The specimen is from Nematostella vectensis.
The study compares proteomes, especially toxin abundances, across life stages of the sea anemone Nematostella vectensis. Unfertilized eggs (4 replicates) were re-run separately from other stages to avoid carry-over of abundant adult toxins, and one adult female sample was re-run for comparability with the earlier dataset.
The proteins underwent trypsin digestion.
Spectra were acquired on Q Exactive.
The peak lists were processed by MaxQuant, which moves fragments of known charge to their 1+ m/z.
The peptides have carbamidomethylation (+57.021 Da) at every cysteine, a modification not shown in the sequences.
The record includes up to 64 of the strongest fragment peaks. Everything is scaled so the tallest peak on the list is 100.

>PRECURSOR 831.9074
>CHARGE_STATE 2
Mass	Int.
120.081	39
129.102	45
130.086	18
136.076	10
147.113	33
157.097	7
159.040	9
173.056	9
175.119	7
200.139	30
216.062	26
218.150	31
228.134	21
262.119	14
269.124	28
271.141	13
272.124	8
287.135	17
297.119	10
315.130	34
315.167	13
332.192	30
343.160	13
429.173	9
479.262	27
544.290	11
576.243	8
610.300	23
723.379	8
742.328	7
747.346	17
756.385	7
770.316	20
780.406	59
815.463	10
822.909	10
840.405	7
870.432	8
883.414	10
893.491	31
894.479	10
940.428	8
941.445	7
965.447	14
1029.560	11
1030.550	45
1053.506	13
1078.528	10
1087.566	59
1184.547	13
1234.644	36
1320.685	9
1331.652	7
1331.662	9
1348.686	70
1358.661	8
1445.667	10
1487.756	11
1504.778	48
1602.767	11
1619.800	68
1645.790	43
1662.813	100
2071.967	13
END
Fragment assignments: 147.113 (y(1)) | 218.150 (y(2)) | 332.192 (y(3)) | 479.262 (y(4)) | 610.300 (y(5)) | 723.379 (y(6)) | 780.406 (y(7)) | 893.491 (y(8)) | 1030.550 (y(9)) | 1087.566 (y(10)) | 544.290 (y(10)^2+) | 1234.644 (y(11)) | 1348.686 (y(12)) | 1504.778 (y(14)) | 159.040 (b(1)) | 216.062 (b(2)) | 315.130 (b(3)) | 429.173 (b(4)) | 576.243 (b(5)) | 770.316 (b(7)) | 883.414 (b(8)) | 940.428 (b(9)) | 1053.506 (b(10)) | 1184.547 (b(11)) | 1445.667 (b(13)) | 129.102 (y(1)-H2O) | 130.086 (y(1)-NH3) | 200.139 (y(2)-H2O) | 315.167 (y(3)-NH3) | 1331.652 (y(12)-NH3) | 1487.756 (y(14)-NH3) | 297.119 (b(3)-H2O) | 287.135 (a(3)) | 742.328 (a(7)) | 822.909 (p-H2O^2+) | 1662.813 (p) | 157.097 (int. GV) | 262.119 (int. NF) | 271.141 (int. GVN) | 120.081 (Imm-F)
Match: [Carbamyl]-DGVNFGHLGLMFNAK (fairly confident)
Formula: C74H111N21O21S
Calculated monoisotopic mass: 1661.7984 Da
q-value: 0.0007
Species: Nematostella vectensis
Order not shown by the fragments: none